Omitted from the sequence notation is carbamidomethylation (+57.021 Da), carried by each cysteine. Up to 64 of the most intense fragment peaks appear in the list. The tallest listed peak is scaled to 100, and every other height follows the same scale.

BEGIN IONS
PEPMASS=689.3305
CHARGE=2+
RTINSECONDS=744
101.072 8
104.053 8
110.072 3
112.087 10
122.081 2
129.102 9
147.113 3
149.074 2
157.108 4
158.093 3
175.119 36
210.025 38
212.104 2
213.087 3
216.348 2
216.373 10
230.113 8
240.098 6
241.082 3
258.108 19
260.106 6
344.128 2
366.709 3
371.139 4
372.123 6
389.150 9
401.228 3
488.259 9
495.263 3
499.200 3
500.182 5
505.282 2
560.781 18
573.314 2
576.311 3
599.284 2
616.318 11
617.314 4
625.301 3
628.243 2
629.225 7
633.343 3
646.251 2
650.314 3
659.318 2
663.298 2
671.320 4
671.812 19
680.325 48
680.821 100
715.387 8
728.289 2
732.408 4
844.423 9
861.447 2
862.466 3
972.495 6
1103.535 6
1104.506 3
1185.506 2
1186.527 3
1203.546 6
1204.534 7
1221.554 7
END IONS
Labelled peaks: none made
Match: no peptide assigned
Neutral mass: 1376.646 Da

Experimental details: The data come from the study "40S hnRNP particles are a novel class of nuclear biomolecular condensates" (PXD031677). Sample: Homo sapiens. The peptides result from digestion with trypsin.